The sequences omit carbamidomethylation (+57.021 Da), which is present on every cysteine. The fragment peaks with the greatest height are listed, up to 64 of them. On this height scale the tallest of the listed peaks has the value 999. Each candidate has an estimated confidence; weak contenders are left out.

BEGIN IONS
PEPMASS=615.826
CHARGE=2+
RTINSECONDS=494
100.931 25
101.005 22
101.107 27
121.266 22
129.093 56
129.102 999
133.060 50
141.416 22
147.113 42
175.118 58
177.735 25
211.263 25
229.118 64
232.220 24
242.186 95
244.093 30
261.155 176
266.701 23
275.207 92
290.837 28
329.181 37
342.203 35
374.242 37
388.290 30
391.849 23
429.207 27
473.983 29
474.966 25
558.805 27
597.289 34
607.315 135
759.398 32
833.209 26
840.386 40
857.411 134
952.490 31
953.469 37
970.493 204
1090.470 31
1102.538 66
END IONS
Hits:
1. KTQNAANELKN [99%]
Formula: C50H87N17O19
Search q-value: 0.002
Species: Marchantia polymorpha
Observed mass: 1229.637 Da
Peak assignments:
101.107  a1
133.060  y1
261.155  y2
374.242  y3
429.207  b8^2+
607.315  precursor-NH3^2+
759.398  y7
840.386  b8-NH3
857.411  b8
952.490  b9-H2O
953.469  b9-NH3
970.493  b9
1102.538  y10

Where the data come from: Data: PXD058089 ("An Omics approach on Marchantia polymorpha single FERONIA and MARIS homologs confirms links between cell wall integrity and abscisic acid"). Taxonomy: Marchantia polymorpha. Sample details: run type: fraction series; material: thallus with rhizoids; pooled conditions: Tak-1, Tak-2, Mpfer-1, Mpmri-1; extract: strong cation exchange fractionation; fraction: SCX fraction 7. Enzyme: trypsin. Acquisition details: instrument Q Exactive Plus, fragmentation HCD.